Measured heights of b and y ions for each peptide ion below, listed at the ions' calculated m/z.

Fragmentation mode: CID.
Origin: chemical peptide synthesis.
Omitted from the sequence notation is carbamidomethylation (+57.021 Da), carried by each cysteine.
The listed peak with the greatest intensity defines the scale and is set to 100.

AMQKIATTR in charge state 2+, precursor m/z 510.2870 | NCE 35
[175.119,30] (y1)
[203.085,10] (b2)
[224.629,7] (y4^2)
[276.167,4] (y2)
[331.143,16] (b3)
[345.219,3] (y6^2)
[377.214,18] (y3)
[409.248,17] (y7^2)
[448.251,87] (y4)
[459.238,10] (b4)
[474.768,36] (y8^2)
[561.336,100] (y5)
[572.323,28] (b5)
[643.360,9] (b6)
[689.430,57] (y6)
[744.407,2] (b7)
[817.489,27] (y7)
[845.455,4] (b8)

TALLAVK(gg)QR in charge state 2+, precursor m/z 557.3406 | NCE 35
[173.092,6] (b2)
[175.119,4] (y1)
[286.176,43] (b3)
[303.178,28] (y2)
[322.696,1] (y4^2)
[358.214,4] (y5^2)
[399.260,20] (b4)
[406.255,4] (b7^2)
[414.756,15] (y6^2)
[470.297,30] (b5)
[471.298,75] (y7^2)
[506.817,3] (y8^2)
[545.315,67] (y3)
[569.366,15] (b6)
[644.384,74] (y4)
[715.421,100] (y5)
[811.504,20] (b7)
[828.505,39] (y6)
[939.562,10] (b8)
[941.589,8] (y7)

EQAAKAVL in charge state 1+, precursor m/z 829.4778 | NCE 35
[329.146,4] (b3)
[400.183,7] (b4)
[430.302,9] (y4)
[501.340,5] (y5)
[528.278,9] (b5)
[572.377,8] (y6)
[599.315,34] (b6)
[698.383,100] (b7)
[700.435,5] (y7)

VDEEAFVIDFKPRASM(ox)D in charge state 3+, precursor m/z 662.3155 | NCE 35
[215.103,5] (b2)
[344.145,2] (b3)
[473.188,3] (b4)
[484.237,5] (y8^2)
[541.750,4] (y9^2)
[544.225,3] (b5)
[595.250,6] (y5)
[598.292,10] (y10^2)
[647.322,2] (b11^2)
[647.827,13] (y11^2)
[691.293,2] (b6)
[692.303,5] (y6)
[721.361,31] (y12^2)
[756.879,23] (y13^2)
[773.899,2] (b13^2)
[790.362,3] (b7)
[809.417,1] (b14^2)
[820.398,1] (y7)
[821.401,31] (y14^2)
[885.922,100] (y15^2)
[903.446,2] (b8)
[926.451,6] (b16^2)
[943.435,48] (y16^2)
[967.467,2] (y8)

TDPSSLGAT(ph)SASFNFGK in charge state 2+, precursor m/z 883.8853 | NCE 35
[351.203,5] (y3)
[401.167,2] (b4)
[429.211,1] (y8^2)
[465.246,9] (y4)
[488.199,5] (b5)
[519.718,2] (y9^2)
[555.237,2] (y10^2)
[583.748,11] (y11^2)
[601.283,19] (b6)
[612.314,6] (y5)
[640.290,6] (y12^2)
[658.304,4] (b7)
[683.806,3] (y13^2)
[699.346,26] (y6)
[727.322,37] (y14^2)
[729.341,7] (b8)
[770.383,11] (y7)
[775.848,100] (y15^2)
[833.361,3] (y16^2)
[857.415,20] (y8)
[910.355,1] (b9)
[1038.429,6] (y9)
[1068.425,16] (b11)
[1109.466,2] (y10)
[1155.457,3] (b12)
[1166.488,29] (y11)
[1279.572,19] (y12)
[1302.525,4] (b13)
[1366.604,5] (y13)
[1416.568,2] (b14)
[1453.636,2] (y14)
[1563.636,3] (b15)

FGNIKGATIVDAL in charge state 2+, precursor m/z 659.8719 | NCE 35
[203.139,5] (y2)
[318.166,9] (y3)
[319.140,5] (b3)
[344.692,1] (b7^2)
[417.234,12] (y4)
[432.224,10] (b4)
[444.263,1] (y9^2)
[451.758,5] (b9^2)
[500.806,8] (y10^2)
[501.293,10] (b10^2)
[530.318,8] (y5)
[557.827,3] (y11^2)
[558.806,100] (b11^2)
[560.319,8] (b5)
[586.338,10] (y12^2)
[594.325,86] (b12^2)
[617.341,4] (b6)
[631.366,18] (y6)
[688.378,14] (b7)
[702.403,1] (y7)
[759.425,6] (y8)
[789.425,12] (b8)
[887.520,10] (y9)
[902.509,53] (b9)
[1000.604,2] (y10)
[1001.578,52] (b10)
[1116.605,23] (b11)
[1171.668,2] (y12)
[1187.642,5] (b12)

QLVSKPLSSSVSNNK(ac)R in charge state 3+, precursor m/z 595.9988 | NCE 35
[175.119,2] (y1)
[242.150,4] (b2)
[287.159,2] (y4^2)
[330.675,12] (y5^2)
[341.218,2] (b3)
[345.224,4] (y2)
[380.209,8] (y6^2)
[423.725,4] (y7^2)
[427.261,1] (b8^2)
[428.250,2] (b4)
[459.267,13] (y3)
[467.241,5] (y8^2)
[510.757,3] (y9^2)
[514.293,3] (b10^2)
[556.345,6] (b5)
[563.827,11] (b11^2)
[567.299,3] (y10^2)
[573.310,35] (y4)
[607.343,2] (b12^2)
[615.826,4] (y11^2)
[660.342,100] (y5)
[664.364,1] (b13^2)
[679.873,5] (y12^2)
[721.386,2] (b14^2)
[723.389,21] (y13^2)
[759.411,14] (y6)
[772.923,68] (y14^2)
[806.439,6] (b15^2)
[829.465,2] (y15^2)
[846.443,5] (y7)
[853.514,1] (b8)
[933.475,4] (y8)
[1020.507,2] (y9)

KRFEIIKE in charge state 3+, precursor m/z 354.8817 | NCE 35
[148.060,40] (y1)
[276.155,20] (y2)
[337.703,50] (b5^2)
[389.239,30] (y3)
[458.292,60] (b7^2)
[467.771,100] (y7^2)
[502.324,20] (y4)
[561.314,30] (b4)

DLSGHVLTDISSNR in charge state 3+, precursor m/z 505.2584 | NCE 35
[229.118,14] (b2)
[232.117,3] (y4^2)
[289.162,11] (y2)
[316.150,2] (b3)
[346.172,5] (y6^2)
[361.695,3] (b7^2)
[376.194,28] (y3)
[396.696,8] (y7^2)
[412.219,7] (b8^2)
[463.226,100] (y4)
[469.733,29] (b9^2)
[526.275,31] (b10^2)
[569.791,31] (b11^2)
[571.302,4] (y10^2)
[576.310,10] (y5)
[599.812,5] (y11^2)
[609.299,2] (b6)
[613.307,1] (b12^2)
[643.328,85] (y12^2)
[691.337,7] (y6)
[722.383,7] (b7)
[792.385,3] (y7)
[823.431,7] (b8)
[938.458,27] (b9)
[1051.542,1] (b10)